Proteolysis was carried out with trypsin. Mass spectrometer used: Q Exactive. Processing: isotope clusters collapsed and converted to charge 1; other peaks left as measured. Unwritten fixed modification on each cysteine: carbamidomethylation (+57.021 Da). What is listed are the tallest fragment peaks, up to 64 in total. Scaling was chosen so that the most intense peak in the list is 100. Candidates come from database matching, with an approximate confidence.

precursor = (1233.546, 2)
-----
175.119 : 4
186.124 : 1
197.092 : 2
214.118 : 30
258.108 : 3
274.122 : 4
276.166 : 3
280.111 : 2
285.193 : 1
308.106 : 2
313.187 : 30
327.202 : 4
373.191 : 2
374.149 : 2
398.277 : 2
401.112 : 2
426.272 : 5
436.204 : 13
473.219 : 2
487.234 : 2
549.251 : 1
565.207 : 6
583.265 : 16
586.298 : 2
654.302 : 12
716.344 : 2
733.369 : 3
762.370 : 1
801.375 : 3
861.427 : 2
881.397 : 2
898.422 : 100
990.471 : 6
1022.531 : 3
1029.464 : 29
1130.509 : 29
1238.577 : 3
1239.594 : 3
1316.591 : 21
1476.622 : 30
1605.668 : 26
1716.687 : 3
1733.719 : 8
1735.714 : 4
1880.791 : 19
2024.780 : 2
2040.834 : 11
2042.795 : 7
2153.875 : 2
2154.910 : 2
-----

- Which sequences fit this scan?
  1. VNVICFQECWTMPFAFCTR [confident, 99%]

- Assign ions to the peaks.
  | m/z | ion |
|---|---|
| 898.422 | y7 |
| 1476.622 | y11 |
| 313.187 | b3 |
| 214.118 | b2 |
| 1130.509 | y9 |
| 1029.464 | y8 |
| 1605.668 | y12 |
| 1316.591 | y10 |
| 1880.791 | y14 |
| 583.265 | y4 |
| 654.302 | y5 |
| 2040.834 | y15 |
| 1733.719 | y13 |
| 565.207 | internal-CFQE |
| 990.471 | b8 |
| 426.272 | b4 |
| 274.122 | internal-IC |
| 327.202 | internal-NVI |
| 175.119 | y1 |
| 276.166 | y2 |
| 1716.687 | y13-NH3 |
| 258.108 | internal-QE |
| 733.369 | b6 |
| 801.375 | y6 |
| 861.427 | b7 |
| 881.397 | y7-NH3 |
| 487.234 | internal-NVIC |
| 586.298 | b5 |
| 197.092 | b2-NH3 |
| 308.106 | internal-CF |
| 280.111 | internal-CF-CO |
| 373.191 | internal-VIC |
| 398.277 | a4 |
| 716.344 | b6-NH3 |
| 186.124 | a2 |
| 549.251 | internal-ICFQ |
| 285.193 | a3 |

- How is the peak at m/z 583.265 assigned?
  The signal at m/z 583.265 corresponds to y4, namely the last 4 residues (FCTR), charge 1+.